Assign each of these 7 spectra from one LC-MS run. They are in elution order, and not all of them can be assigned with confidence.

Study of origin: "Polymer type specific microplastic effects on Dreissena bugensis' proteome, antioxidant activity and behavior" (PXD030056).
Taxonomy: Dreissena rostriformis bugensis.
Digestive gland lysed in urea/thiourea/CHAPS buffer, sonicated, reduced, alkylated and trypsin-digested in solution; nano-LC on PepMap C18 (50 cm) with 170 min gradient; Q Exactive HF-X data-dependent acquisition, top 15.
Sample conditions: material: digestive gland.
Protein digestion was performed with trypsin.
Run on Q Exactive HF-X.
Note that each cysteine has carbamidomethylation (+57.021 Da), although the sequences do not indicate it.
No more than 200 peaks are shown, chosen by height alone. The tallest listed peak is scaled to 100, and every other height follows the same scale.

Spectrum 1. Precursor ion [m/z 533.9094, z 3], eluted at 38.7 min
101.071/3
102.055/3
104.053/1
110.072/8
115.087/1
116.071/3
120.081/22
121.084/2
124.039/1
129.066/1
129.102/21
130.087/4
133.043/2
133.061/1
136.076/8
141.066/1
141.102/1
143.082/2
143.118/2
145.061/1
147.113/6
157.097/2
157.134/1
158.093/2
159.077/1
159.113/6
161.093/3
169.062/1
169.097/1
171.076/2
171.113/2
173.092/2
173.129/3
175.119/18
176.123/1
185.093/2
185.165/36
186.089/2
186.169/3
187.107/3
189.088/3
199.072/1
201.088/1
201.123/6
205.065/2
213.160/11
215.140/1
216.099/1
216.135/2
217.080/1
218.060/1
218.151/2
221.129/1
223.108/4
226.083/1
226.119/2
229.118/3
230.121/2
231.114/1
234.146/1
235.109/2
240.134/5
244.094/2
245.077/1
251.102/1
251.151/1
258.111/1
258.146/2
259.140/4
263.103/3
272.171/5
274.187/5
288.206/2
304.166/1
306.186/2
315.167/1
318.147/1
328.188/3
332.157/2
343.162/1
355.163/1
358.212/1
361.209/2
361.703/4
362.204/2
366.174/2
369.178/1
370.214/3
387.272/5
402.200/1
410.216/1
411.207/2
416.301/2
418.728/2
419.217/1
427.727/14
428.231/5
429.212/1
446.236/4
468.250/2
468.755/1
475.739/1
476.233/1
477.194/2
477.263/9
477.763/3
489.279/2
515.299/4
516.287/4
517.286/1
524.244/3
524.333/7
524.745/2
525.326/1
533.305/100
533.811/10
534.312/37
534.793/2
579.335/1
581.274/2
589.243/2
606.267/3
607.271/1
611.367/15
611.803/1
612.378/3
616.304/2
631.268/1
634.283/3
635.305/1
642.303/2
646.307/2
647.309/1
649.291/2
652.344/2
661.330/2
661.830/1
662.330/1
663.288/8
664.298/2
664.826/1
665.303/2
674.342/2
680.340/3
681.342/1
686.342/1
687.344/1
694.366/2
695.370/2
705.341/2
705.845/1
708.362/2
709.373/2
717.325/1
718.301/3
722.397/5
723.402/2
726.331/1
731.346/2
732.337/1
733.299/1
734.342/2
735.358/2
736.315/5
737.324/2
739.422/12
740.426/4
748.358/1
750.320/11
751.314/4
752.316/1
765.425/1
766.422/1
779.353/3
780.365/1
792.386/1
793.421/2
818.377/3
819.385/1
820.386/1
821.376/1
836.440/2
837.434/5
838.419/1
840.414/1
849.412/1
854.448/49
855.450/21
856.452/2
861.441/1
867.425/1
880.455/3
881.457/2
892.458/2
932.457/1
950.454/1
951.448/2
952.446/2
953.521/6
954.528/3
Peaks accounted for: y1+ +K at 147.113; y2+ +A at 218.151; y4+ +NN at 446.236; y5+ +C at 606.267; y6+ +G at 663.288; y7+ +S at 750.320; y13++ at 726.331; b2+ +FD at 263.103; b6+ at 736.315; y1-H2O+ at 129.102; y1-NH3+ at 130.087; y2-NH3+ at 201.123; y3-NH3+ at 315.167; y4-NH3+ at 429.212; y5-NH3+ at 589.243; y7-NH3+ at 733.299; y13-H2O++ at 717.325; b5-H2O+ at 631.268; b6-H2O+ at 718.301; a2+ at 235.109; imm E at 102.055; imm F at 120.081; imm C(cam) at 133.043; imm F 13C at 121.084; y5+ 13C at 607.271; y6+ 13C at 664.298; y6+ 13C2 at 665.303; b6+ 13C at 737.324
Match: FDEKESISGCNNAK with an M+1 precursor
Estimated probability: 99%
PTMs: only the fixed ones

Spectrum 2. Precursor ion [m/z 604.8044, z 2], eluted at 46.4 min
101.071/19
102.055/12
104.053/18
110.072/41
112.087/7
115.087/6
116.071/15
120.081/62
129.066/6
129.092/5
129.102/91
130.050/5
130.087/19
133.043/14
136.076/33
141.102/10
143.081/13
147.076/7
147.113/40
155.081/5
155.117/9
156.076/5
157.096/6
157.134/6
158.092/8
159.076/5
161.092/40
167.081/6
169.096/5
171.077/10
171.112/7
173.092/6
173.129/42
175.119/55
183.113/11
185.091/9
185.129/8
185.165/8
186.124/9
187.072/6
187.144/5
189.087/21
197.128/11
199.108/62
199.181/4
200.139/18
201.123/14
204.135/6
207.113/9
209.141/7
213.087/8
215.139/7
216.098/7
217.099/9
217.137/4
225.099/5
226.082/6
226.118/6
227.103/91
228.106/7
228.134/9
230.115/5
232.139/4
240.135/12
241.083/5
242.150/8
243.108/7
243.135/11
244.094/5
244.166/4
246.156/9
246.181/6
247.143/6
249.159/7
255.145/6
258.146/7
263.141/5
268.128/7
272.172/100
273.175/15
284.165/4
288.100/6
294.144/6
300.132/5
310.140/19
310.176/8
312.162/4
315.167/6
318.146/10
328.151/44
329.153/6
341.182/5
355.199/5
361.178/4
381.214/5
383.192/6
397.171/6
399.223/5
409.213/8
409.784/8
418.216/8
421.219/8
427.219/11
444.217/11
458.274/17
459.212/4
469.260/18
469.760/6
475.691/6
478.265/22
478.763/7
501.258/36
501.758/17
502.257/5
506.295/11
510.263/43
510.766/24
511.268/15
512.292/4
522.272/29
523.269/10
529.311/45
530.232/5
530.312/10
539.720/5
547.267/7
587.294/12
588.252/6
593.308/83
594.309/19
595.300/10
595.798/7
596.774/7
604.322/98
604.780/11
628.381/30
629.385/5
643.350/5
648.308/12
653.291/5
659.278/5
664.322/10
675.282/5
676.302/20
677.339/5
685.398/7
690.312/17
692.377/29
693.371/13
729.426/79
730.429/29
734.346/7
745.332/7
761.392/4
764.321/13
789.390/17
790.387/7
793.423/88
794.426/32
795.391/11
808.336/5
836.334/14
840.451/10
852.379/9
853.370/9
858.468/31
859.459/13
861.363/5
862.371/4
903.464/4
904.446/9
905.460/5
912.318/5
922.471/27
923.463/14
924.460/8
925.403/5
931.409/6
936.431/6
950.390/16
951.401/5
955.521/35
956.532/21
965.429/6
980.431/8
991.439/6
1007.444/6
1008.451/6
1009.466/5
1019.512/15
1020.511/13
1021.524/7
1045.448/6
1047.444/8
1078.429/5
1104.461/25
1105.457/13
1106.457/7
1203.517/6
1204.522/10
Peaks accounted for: y1+ +R at 175.119; y3+ +VM(+15.99) at 421.219; y4+ +T at 522.272; y5+ +A at 593.308; y6+ +V at 692.377; y7+ +T at 793.423; y8+ +E at 922.471; y9+ +P at 1019.512; y9++ at 510.263; b2+ +TS at 189.087; y1-NH3+ at 158.092; y4-CH4SO+ at 458.274; y5-CH4SO+ at 529.311; y6-CH4SO+ at 628.381; y7-CH4SO+ at 729.426; y8-CH4SO+ at 858.468; y8-H2O+ at 904.446; y9-CH4SO+ at 955.521; y9-CH4SO++ at 478.265; y9-H2O++ at 501.258; b2-H2O+ at 171.077; b3-H2O+ at 268.128; b4-H2O+ at 397.171; a2+ at 161.092; a3+ at 258.146; precursor-H2O++ at 595.300; int PET-H2O at 310.140; int PET at 328.151; int PETV at 427.219; imm E at 102.055; imm M at 104.053; imm R-NH3 at 112.087; int PET 13C at 329.153; y9-CH4SO++ 13C at 478.763; y9-H2O++ 13C at 501.758; y9-H2O++ 13C2 at 502.257; y9++ 13C at 510.766; y9++ 13C2 at 511.268; y5-CH4SO+ 13C at 530.312; y5+ 13C at 594.309; precursor-H2O++ 13C at 595.798; y6-CH4SO+ 13C at 629.385; y7-CH4SO+ 13C at 730.429; y7+ 13C at 794.426; y9-CH4SO+ 13C at 956.532; y9+ 13C at 1020.511
Match: TSPETVATVM(+15.99)R with an M+1 precursor
Estimated probability: 99%
PTMs: oxidation on M10

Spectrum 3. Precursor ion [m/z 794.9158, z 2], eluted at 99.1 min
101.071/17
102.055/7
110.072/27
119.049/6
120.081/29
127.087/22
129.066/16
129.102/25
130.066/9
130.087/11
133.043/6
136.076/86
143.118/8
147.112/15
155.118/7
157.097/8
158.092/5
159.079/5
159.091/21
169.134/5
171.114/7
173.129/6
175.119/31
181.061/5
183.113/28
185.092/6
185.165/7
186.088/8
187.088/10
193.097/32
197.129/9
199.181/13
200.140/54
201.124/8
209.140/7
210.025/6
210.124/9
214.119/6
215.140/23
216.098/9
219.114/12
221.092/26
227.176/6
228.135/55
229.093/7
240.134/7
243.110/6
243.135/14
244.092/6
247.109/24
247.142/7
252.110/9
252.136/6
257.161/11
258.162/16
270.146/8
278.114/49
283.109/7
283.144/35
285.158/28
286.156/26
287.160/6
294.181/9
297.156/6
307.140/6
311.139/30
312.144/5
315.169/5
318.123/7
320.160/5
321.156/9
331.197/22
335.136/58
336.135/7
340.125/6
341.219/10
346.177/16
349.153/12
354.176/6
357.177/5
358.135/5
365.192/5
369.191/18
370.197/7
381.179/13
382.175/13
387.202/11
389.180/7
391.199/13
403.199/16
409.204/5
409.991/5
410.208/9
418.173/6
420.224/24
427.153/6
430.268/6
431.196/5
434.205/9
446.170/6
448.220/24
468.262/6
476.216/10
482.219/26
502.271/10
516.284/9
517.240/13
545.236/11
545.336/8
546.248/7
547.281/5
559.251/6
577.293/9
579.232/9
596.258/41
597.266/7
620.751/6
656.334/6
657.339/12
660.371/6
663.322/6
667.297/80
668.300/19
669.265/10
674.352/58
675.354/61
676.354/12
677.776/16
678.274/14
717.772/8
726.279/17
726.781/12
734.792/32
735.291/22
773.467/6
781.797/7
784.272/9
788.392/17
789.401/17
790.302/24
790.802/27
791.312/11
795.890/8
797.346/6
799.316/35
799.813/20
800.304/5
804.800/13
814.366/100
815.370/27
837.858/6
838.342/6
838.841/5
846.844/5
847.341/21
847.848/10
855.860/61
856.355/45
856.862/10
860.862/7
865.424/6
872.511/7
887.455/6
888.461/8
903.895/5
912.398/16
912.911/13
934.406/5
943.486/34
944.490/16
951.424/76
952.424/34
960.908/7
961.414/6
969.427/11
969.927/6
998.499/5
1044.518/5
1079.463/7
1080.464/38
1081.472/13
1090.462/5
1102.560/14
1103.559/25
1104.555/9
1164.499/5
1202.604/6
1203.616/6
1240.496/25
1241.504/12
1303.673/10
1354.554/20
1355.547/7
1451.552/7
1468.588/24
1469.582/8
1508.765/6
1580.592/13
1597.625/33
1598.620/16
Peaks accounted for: y1+ +K at 147.112; y2+ +F at 294.181; y3+ +D at 409.204; y5+ +PA at 577.293; y6+ +P at 674.352; y7+ +N at 788.392; y8+ +V at 887.455; y10+ +SQ at 1102.560; b2+ +VW at 286.156; b3+ +T at 387.202; y1-H2O+ at 129.102; y1-NH3+ at 130.087; y3-H2O+ at 391.199; y6-H2O+ at 656.334; y9-NH3+ at 998.499; b3-H2O+ at 369.191; b4-H2O+ at 468.262; a2+ at 258.162; imm Q at 101.071; imm F at 120.081; imm W at 159.091; b2+ 13C at 287.160; b3-H2O+ 13C at 370.197; y6-H2O+ 13C at 657.339; y6+ 13C at 675.354; y6+ 13C2 at 676.354; y7+ 13C at 789.401; y8+ 13C at 888.461; y10+ 13C at 1103.559; y10+ 13C2 at 1104.555
Match: VWTVSQVNPPADFK with an M+1 precursor
Estimated probability: 90%
PTMs: none

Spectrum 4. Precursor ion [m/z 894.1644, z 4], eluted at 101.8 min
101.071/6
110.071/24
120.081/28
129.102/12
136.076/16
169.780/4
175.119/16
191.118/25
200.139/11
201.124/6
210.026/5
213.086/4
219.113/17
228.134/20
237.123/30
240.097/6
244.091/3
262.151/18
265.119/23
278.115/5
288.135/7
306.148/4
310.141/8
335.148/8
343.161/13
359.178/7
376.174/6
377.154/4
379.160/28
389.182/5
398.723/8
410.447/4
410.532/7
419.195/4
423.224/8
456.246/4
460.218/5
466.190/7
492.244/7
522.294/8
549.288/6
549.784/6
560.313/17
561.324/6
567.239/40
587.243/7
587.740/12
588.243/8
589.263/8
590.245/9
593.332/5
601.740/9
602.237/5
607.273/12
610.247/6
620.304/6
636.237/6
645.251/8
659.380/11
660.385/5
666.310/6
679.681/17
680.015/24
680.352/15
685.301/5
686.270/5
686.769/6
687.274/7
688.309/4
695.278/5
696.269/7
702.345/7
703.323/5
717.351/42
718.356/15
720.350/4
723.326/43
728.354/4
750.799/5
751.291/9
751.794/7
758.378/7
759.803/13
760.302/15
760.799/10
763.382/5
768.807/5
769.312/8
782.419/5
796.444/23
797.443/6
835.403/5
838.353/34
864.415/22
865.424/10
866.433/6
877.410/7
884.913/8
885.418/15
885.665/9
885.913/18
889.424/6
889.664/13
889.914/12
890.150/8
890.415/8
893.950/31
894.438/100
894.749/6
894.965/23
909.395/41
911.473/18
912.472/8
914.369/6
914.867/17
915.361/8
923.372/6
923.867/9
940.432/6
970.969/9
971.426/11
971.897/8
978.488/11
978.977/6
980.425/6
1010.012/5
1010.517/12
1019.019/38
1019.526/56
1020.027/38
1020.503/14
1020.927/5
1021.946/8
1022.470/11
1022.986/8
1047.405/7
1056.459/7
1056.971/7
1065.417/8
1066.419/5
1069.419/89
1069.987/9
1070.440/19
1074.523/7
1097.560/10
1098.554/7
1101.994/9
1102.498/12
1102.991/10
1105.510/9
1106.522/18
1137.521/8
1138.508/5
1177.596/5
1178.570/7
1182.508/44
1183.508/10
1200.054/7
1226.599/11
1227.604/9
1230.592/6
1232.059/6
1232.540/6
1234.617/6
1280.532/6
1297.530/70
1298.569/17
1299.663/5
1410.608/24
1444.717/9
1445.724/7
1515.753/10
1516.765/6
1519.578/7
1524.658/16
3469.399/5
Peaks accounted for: y1+ +R at 175.119; y5+ at 560.313; y6+ +V at 659.380; y7+ +H at 796.444; y7++ at 398.723; y8+ +D at 911.473; y10+ +SV at 1097.560; y10++ at 549.288; y11+ +E at 1226.599; y13+ +FA at 1444.717; y14+ +A at 1515.753; y14++ at 758.378; y19++ at 1019.019; y19+++ at 679.681; y22++ +STE at 1177.596; y24+++ +YH at 885.418; b7+++ at 278.115; b10++ +SYH at 610.247; b13++ +STE at 768.807; b16++ +PPD at 923.372; b20++ at 1138.508; y4-NH3+ at 456.246; y19-H2O++ at 1010.012; y19-NH3++ at 1010.517; y20-H2O++ at 1074.523; b2-NH3+ at 240.097; b3-H2O+ at 376.174; b3-NH3+ at 377.154; b6-NH3+ at 686.270; b9-NH3+ at 1065.417; b10-NH3++ at 601.740; b11-NH3++ at 645.251; b12-H2O++ at 695.278; b13-NH3+ at 1519.578; b13-H2O++ at 759.803; b13-NH3++ at 760.302; b16-H2O++ at 914.369; b16-NH3++ at 914.867; b18-NH3++ at 1020.927; b19-NH3++ at 1056.459; a1+ at 101.071; precursor-H2O++++ at 889.424; precursor-NH3++++ at 889.664; int PPD at 310.141; int PPDI at 423.224; int PPDIV at 522.294; imm H at 110.071; imm F at 120.081; imm Y at 136.076; b10-NH3++ 13C at 602.237; y6+ 13C at 660.385; y19+++ 13C at 680.015; y19+++ 13C2 at 680.352; b6-NH3+ 13C at 687.274; b13-NH3++ 13C at 760.799; b13++ 13C at 769.312; y7+ 13C at 797.443; precursor-NH3++++ 13C at 889.914; y8+ 13C at 912.472; b16-NH3++ 13C at 915.361; b16++ 13C at 923.867; y19++ 13C at 1019.526; y19++ 13C2 at 1020.027; b9-NH3+ 13C at 1066.419; y10+ 13C at 1098.554; y11+ 13C at 1227.604; y13+ 13C at 1445.724; y14+ 13C at 1516.765
Match: QQHGHDESYHSTEPPDIVAFAESVDHVSQVAR with an M+1 precursor
Estimated probability: 80%

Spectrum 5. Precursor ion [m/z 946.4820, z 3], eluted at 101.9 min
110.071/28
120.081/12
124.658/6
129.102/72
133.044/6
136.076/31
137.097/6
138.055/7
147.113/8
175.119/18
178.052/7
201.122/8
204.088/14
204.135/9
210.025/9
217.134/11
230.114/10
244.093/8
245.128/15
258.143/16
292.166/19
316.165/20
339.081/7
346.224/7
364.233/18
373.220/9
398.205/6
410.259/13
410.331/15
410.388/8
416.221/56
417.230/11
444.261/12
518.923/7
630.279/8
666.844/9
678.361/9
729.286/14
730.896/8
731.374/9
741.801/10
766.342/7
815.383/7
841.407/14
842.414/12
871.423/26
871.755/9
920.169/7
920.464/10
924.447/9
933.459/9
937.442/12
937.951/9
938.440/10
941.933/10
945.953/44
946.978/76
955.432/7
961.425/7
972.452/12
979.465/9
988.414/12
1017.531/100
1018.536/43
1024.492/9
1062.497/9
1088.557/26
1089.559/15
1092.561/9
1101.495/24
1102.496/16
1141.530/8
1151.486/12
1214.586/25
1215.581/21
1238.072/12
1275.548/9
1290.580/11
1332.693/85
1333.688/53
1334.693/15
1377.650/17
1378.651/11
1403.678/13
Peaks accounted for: y1+ +R at 175.119; y8++ at 417.230; y9+ +S at 920.464; y10+ +P at 1017.531; y11+ +A at 1088.557; y13+ +PF at 1332.693; y13++ at 666.844; y14++ +K at 730.896; b3+ +ILH at 364.233; b6+ +GEQ at 678.361; b7+ +Y at 841.407; b8+ +M at 972.452; b9+ +E at 1101.495; b10+ +L at 1214.586; b11+ +Y at 1377.650; b3-H2O+ at 346.224; b8-NH3+ at 955.432; int PF-CO at 217.134; int PF at 245.128; int YK at 292.166; int PFA at 316.165; int KPF at 373.220; int KPFA at 444.261; imm H at 110.071; imm F at 120.081; imm Y at 136.076; b7+ 13C at 842.414; y10+ 13C at 1018.536; y11+ 13C at 1089.559; b9+ 13C at 1102.496; b10+ 13C at 1215.581; y13+ 13C at 1333.688; y13+ 13C2 at 1334.693; b11+ 13C at 1378.651
Match: ILHGEQYMELYKPFAPSGTLTSQAR
Estimated probability: 99%
PTMs: none

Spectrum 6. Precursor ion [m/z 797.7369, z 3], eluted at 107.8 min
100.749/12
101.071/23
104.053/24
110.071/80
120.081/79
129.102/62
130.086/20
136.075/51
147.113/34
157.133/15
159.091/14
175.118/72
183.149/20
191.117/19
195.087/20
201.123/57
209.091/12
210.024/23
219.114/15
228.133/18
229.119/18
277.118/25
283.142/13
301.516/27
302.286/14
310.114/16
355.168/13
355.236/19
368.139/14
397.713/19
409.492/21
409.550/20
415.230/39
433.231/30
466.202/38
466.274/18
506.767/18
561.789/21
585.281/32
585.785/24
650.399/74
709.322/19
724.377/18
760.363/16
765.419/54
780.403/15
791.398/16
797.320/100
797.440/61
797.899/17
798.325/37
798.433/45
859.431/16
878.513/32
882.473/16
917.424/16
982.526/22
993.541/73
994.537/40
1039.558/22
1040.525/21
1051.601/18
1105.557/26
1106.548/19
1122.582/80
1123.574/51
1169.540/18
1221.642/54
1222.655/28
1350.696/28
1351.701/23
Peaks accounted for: y1+ +R at 175.118; y3+ +YK at 466.274; y5+ +AI at 650.399; y6+ +D at 765.419; y7+ +L at 878.513; y8+ +D at 993.541; y9+ +E at 1122.582; y9++ at 561.789; y10+ +V at 1221.642; y11+ +E at 1350.696; b2+ +HG at 195.087; b3+ +D at 310.114; b5+ +GV at 466.202; b7+ +KD at 709.322; b7++ at 355.168; b10+ +IAF at 1040.525; b11+ +E at 1169.540; b11++ at 585.281; y9-NH3+ at 1105.557; precursor-H2O+++ at 791.398; int AF-CO at 191.117; int DI-CO at 201.123; int AF at 219.114; int DI at 229.119; int FE at 277.118; imm H at 110.071; imm F at 120.081; imm Y at 136.075; b11++ 13C at 585.785; y8+ 13C at 994.537; y10+ 13C at 1222.655; y11+ 13C at 1351.701
Match: HGDGVKDIAFEVEDLDAIYKR with an M+1 precursor
Estimated probability: 99%
PTMs: none

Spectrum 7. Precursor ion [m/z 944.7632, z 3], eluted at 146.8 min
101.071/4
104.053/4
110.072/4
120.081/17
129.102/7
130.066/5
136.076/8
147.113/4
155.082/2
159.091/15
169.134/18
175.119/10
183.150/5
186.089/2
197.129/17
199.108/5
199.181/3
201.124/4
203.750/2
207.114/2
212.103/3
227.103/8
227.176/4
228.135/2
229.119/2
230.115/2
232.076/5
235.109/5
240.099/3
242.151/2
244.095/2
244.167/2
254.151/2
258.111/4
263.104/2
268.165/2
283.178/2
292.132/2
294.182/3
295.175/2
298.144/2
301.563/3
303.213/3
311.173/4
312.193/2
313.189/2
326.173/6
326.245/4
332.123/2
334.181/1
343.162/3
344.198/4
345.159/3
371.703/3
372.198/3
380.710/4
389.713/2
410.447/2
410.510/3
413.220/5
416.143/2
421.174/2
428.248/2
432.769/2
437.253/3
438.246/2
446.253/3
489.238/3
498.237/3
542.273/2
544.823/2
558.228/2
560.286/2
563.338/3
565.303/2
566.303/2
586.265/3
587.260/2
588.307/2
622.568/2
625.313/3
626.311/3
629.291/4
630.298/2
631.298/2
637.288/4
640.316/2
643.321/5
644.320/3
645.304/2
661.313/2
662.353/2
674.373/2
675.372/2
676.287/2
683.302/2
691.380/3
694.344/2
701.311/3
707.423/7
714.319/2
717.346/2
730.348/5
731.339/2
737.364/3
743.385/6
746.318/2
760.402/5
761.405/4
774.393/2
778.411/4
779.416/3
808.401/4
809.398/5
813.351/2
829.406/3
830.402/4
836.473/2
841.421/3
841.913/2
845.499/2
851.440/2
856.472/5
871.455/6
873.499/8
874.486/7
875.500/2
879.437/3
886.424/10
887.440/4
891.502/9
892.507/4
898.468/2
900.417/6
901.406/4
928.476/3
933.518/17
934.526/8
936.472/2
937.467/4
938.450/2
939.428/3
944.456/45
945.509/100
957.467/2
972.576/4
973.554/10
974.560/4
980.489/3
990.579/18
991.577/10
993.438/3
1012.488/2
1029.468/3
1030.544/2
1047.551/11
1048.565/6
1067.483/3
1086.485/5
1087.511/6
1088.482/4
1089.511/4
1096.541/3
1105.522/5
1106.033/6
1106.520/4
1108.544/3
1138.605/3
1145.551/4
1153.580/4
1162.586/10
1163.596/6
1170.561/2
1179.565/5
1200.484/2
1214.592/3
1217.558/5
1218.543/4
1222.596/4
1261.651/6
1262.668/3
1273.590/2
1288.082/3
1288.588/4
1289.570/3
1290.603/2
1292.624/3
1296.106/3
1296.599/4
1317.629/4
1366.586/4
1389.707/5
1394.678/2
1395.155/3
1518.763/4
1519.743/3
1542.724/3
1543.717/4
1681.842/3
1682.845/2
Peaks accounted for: y1+ +K at 147.113; y2+ +F at 294.182; y5+ +GYD at 629.291; y6+ +T at 730.348; y7+ +V at 829.406; y8+ +Q at 957.467; y10+ +ME at 1217.558; y13+ +PEV at 1542.724; b5+ at 542.273; b6+ +T at 643.321; b8+ +PC at 900.417; b9+ +W at 1086.485; y1-H2O+ at 129.102; y12-H2O++ at 714.319; y22-NH3++ at 1288.082; b6-H2O+ at 625.313; imm Q at 101.071; imm M at 104.053; imm H at 110.072; imm F at 120.081; imm Y at 136.076; imm W at 159.091; b6-H2O+ 13C at 626.311; y5+ 13C at 630.298; y5+ 13C2 at 631.298; b6+ 13C at 644.320; y22-NH3++ 13C at 1288.588; y13+ 13C at 1543.717
Match: HTFVGTPCWMAPEVMEQVTGYDFK with an M+2 precursor
Estimated probability: 90%
PTMs: only the fixed ones